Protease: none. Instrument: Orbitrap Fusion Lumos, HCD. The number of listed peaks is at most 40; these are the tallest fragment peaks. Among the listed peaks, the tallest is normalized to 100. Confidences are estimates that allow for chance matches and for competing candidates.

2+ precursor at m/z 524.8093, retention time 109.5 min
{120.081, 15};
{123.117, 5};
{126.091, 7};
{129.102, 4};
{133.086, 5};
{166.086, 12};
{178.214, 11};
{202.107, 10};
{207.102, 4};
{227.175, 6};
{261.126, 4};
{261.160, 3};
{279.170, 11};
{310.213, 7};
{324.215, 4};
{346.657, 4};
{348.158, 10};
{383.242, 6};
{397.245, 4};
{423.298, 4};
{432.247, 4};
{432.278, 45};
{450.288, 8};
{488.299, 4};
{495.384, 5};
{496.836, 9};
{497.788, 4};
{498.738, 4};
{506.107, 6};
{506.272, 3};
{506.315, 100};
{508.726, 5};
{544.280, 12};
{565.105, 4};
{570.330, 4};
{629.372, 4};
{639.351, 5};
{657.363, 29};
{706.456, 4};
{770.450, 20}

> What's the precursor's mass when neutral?
Applying (m/z − 1.00728) × 2 yields 1047.604 Da.

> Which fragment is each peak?
166.086 y1 +F, 279.170 y2 +L, 261.126 b2 +M(ox)I, 348.158 b3 +S, 544.280 b5 +PV, 657.363 b6 +L, 770.450 b7 +I, 261.160 y2-H2O, 639.351 b6-H2O, 629.372 a6, 310.213 internal PVL, 397.245 internal ISPV, 423.298 internal PVLI, 120.081 immonium F

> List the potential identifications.
M(ox)ISPVLILF
Estimated confidence: very high

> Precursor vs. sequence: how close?
Theoretical m/z = 524.8092, thus error = +0.2 ppm.

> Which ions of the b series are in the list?
b2, b3, b5, b6 and b7.

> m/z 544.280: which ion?
Ion: b5. m/z: 544.280. Corresponds to the first 5 residues (MISPV), charge 1+.